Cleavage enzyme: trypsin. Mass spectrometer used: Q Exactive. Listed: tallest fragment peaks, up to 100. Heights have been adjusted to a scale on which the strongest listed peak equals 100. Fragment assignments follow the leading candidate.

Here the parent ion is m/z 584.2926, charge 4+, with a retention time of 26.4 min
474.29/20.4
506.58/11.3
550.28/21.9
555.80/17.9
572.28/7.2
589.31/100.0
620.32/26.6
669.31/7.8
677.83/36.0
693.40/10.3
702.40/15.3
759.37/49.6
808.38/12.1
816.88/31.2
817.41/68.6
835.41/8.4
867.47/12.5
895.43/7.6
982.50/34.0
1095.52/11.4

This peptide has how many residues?
It has 19 residues.

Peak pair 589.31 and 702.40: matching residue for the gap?
The spacing comes out at 113.09. That corresponds to leucine or isoleucine (L/I), residue mass 113.08.

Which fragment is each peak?
b5 at 589.31, b7 at 817.41, y12 2+ at 759.37, y11 2+ at 677.83, y8 at 982.50, y13 2+ at 816.88, y10 2+ at 620.32, b4 at 474.29, y9 2+ at 555.80, b6 at 702.40, y7 at 867.47, y13-NH3 2+ at 808.38, b9 at 1095.52, y12 3+ at 506.58, y5 at 693.40, y11-NH3 2+ at 669.31, b5-NH3 at 572.28

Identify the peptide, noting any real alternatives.
RIGFDLDYDEKDSSYNRIK - 99%

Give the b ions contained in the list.
b4, b5, b6, b7 and b9.

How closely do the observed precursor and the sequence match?
The theoretical value, m/z 584.2895, yields a relative error of +5.4 ppm.